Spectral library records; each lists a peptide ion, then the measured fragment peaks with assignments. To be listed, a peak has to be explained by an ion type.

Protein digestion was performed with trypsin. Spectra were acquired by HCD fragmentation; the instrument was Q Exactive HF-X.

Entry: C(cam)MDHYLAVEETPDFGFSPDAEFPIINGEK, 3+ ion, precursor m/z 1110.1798
120.083 266 imm. F
147.115 75 y1
157.136 94 internal LA-CO
185.095 91 internal SP
185.131 111 internal LA
213.090 432 internal PD
259.096 73 internal EE
284.128 98 internal PDA
314.138 76 internal TPD
332.165 129 internal FSP
333.182 168 y3
360.157 188 internal PDF
413.172 163 internal PDAE
417.182 169 internal PDFG
447.226 396 y4
560.242 143 b9++
560.317 222 y5
564.252 108 internal PDFGF
651.286 160 internal PDFGFS
665.348 375 y12++
675.289 72 b11++
707.235 170 b5
708.864 124 y13++
770.453 999 y7
820.322 282 b6
863.367 72 a7
891.358 361 b7
917.522 459 y8
990.440 690 b8
1046.566 197 y9
1117.605 200 y10
1119.465 193 b9
1232.641 106 y11
1248.518 254 b10
1329.687 858 y12
1349.569 383 b11
1416.719 371 y13
1620.818 117 y15
Confidence: 0.99

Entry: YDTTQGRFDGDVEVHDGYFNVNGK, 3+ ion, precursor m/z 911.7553
110.073 672 imm. H
129.104 303 y1-H2O
130.088 154 y1-NH3
136.078 999 imm. Y
147.115 354 y1
186.126 132 y2-H2O
204.137 664 y2
253.096 142 internal HD
279.101 210 b2
301.155 255 y3-NH3
318.181 658 y3
417.252 147 y4
531.301 143 y5
575.775 882 y10++
625.310 391 y11++
628.772 172 b11++
678.361 125 y6
739.367 329 y13++
742.828 169 b13++
819.060 283 y22+++
860.892 242 b15++
898.454 441 y8
905.750 233 precursor-H2O+++
906.087 504 precursor-NH3+++
918.409 378 b16++
1013.482 632 y9
1028.447 163 b18++
1084.481 260 b9
1101.993 145 b19++
1150.541 529 y10
1159.016 382 b20++
1208.551 210 b21++
1256.537 426 b11
1484.651 402 b13
1583.721 343 b14
Confidence: 0.99

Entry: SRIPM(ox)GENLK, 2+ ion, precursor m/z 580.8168
102.057 217 imm. E
129.104 695 y1-H2O
130.088 171 y1-NH3
147.115 332 y1
227.117 84 b2-NH3
244.145 49 b2
357.229 64 b3
374.247 60 y3
507.766 63 b9++
548.817 999 precursor-CH4SO++
572.295 521 precursor-NH3++
723.385 50 b7-CH4SO
787.389 75 b7
837.440 67 b8-CH4SO
901.434 123 b8
1014.513 66 b9
Confidence: 0.99